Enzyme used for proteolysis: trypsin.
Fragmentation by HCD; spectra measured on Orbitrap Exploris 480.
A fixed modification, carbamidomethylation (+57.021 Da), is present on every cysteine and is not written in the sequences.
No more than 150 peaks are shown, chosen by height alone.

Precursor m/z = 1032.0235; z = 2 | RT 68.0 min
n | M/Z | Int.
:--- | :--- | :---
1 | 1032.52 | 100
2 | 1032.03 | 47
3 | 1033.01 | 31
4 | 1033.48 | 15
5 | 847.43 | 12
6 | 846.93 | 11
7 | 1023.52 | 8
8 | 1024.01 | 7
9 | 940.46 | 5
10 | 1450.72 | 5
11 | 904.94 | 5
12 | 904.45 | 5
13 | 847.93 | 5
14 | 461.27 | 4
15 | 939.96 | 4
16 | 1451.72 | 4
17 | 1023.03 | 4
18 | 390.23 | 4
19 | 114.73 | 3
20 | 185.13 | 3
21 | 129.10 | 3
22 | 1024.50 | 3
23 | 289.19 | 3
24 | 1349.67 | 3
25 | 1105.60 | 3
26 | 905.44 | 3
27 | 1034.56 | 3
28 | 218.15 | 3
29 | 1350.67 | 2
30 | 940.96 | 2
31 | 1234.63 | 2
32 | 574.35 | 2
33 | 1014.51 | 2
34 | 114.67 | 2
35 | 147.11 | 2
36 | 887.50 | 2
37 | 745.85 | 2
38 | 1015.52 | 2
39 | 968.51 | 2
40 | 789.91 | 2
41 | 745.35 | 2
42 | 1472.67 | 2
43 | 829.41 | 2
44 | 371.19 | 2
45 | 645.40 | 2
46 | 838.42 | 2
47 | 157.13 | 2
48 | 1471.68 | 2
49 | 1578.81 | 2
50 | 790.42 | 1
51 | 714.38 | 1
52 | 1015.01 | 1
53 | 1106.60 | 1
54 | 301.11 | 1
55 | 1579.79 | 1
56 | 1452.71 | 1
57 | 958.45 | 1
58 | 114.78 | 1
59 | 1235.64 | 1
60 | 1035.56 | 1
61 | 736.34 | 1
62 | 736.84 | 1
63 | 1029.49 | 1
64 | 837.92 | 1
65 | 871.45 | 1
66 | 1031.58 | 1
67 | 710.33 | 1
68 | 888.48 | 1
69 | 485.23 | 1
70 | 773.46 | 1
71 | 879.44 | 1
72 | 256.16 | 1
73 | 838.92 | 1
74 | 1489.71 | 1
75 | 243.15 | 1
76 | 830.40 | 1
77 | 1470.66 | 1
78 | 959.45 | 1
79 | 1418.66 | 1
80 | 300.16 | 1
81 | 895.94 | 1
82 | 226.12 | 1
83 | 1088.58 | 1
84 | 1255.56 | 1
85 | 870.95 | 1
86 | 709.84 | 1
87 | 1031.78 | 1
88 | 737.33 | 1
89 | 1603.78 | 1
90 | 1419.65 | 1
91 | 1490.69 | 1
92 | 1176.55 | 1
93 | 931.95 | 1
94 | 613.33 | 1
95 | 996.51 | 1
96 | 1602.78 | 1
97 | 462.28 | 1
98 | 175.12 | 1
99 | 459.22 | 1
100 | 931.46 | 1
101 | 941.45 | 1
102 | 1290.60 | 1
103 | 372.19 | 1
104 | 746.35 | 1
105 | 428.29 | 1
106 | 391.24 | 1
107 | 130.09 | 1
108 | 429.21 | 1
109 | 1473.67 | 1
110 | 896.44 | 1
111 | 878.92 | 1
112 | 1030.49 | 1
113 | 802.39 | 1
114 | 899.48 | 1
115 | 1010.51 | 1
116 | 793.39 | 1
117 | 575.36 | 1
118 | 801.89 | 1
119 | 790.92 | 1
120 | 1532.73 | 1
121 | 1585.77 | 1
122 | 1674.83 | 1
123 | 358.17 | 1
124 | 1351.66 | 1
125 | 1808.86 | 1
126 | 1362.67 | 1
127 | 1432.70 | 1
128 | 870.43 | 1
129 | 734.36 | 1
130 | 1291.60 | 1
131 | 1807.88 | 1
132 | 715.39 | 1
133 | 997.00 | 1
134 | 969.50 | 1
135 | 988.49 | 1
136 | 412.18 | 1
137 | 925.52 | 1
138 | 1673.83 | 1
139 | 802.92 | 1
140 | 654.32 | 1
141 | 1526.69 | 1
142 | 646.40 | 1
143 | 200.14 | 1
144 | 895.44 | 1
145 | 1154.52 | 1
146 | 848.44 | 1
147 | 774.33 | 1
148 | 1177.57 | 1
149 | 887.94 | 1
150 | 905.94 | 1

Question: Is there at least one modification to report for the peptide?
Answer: Nope.

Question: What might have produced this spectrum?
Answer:
- ALADNKTDEAFNQALATAAK (confidence 99%)

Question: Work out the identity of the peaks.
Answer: 147.11 -> y1, 218.15 -> y2, 289.19 -> y3, 390.23 -> y4, 461.27 -> y5, 574.35 -> y6, 645.40 -> y7, 887.50 -> y9, 1034.56 -> y10, 1105.60 -> y11, 1234.63 -> y12, 1349.67 -> y13, 1450.72 -> y14, 1578.81 -> y15, 789.91 -> y15++, 846.93 -> y16++, 1807.88 -> y17, 904.45 -> y17++, 939.96 -> y18++, 996.51 -> y19++, 185.13 -> b2, 256.16 -> b3, 371.19 -> b4, 485.23 -> b5, 613.33 -> b6, 714.38 -> b7, 829.41 -> b8, 958.45 -> b9, 1029.49 -> b10, 1176.55 -> b11, 1290.60 -> b12, 1418.66 -> b13, 709.84 -> b13++, 1489.71 -> b14, 745.35 -> b14++, 1602.78 -> b15, 801.89 -> b15++, 1673.83 -> b16, 887.94 -> b17++, 129.10 -> y1-H2O, 130.09 -> y1-NH3, 200.14 -> y2-H2O, 1088.58 -> y11-NH3, 1432.70 -> y14-H2O, 837.92 -> y16-H2O++, 838.42 -> y16-NH3++, 895.44 -> y17-H2O++, 895.94 -> y17-NH3++, 1471.68 -> b14-H2O, 1472.67 -> b14-NH3, 736.34 -> b14-H2O++, 793.39 -> b15-NH3++, 878.92 -> b17-H2O++, 157.13 -> a2, 1023.03 -> parent-H2O++, 1023.52 -> parent-NH3++, 243.15 -> int. NK, 300.16 -> int. LAD, 301.11 -> int. ADN, 358.17 -> int. DNK, 429.21 -> int. ADNK, 459.22 -> int. DNKT, 372.19 -> b4 isotope, 391.24 -> y4 isotope, 462.28 -> y5 isotope, 575.36 -> y6 isotope, 646.40 -> y7 isotope, 715.39 -> b7 isotope, 736.84 -> b14-H2O++ isotope, 745.85 -> b14++ isotope, 746.35 -> b14++ 2nd isotope, 790.42 -> y15++ isotope, 790.92 -> y15++ 2nd isotope, 802.39 -> b15++ isotope, 830.40 -> b8 isotope, 838.92 -> y16-NH3++ isotope, 847.43 -> y16++ isotope, 847.93 -> y16++ 2nd isotope, 848.44 -> y16++ 3rd isotope, 896.44 -> y17-NH3++ isotope, 904.94 -> y17++ isotope, 905.44 -> y17++ 2nd isotope, 905.94 -> y17++ 3rd isotope, 940.46 -> y18++ isotope, 940.96 -> y18++ 2nd isotope, 959.45 -> b9 isotope, 997.00 -> y19++ isotope, 1030.49 -> b10 isotope, 1035.56 -> y10 isotope, 1106.60 -> y11 isotope, 1235.64 -> y12 isotope, 1291.60 -> b12 isotope, 1350.67 -> y13 isotope, 1419.65 -> b13 isotope, 1451.72 -> y14 isotope, 1452.71 -> y14 2nd isotope, 1473.67 -> b14-NH3 isotope, 1603.78 -> b15 isotope, 1674.83 -> b16 isotope

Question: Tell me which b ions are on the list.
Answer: b2, b3, b4, b5, b6, b7, b8, b9, b10, b11, b12, b13, b14, b15, b16 and b17.

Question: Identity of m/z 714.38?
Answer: The signal at m/z 714.38 corresponds to b7, namely the first 7 residues (ALADNKT), charge 1+.

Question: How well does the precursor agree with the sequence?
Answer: -0.3 ppm, based on a calculated m/z of 1032.0238.

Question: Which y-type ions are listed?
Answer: y1, y2, y3, y4, y5, y6, y7, y9, y10, y11, y12, y13, y14, y15, y16, y17, y18 and y19.